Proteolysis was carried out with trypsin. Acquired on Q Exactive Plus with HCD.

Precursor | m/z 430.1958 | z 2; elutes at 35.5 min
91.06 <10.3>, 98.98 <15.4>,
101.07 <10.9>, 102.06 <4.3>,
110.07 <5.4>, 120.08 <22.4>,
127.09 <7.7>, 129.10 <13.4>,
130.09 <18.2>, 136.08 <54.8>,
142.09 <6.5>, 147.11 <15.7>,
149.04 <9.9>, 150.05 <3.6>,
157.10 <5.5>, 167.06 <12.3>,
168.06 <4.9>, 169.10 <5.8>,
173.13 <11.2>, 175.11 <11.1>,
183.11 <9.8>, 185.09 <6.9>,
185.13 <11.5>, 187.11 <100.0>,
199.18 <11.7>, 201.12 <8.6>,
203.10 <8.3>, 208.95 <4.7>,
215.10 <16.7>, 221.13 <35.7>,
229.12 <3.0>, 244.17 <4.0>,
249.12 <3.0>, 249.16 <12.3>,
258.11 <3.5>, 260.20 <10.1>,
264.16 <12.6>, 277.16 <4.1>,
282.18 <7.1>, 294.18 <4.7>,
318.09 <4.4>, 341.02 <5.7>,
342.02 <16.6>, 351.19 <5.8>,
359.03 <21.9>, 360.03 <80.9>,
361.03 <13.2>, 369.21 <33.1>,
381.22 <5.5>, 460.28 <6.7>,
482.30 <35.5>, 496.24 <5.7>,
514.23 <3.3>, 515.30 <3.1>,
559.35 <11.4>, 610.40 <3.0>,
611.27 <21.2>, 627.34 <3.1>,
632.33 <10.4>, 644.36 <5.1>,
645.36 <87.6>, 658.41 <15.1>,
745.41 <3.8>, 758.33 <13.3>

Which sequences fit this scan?
TFDDSFK - secure, 99%

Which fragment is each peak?
147.11: y1, 294.18: y2, 381.22: y3, 496.24: y4, 611.27: y5, 758.33: y6, 249.12: b2, 129.10: y1-H2O, 130.09: y1-NH3, 277.16: y2-NH3, 221.13: a2, 120.08: Imm-F

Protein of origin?
Nesprin-2 (SYNE2, Q8WXH0), residues 3110 to 3116.

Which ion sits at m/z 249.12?
The annotation at m/z 249.12 is b2, which stands for the first 2 residues (TF), charge 1+.

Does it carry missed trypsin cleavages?
Missed cleavages: none.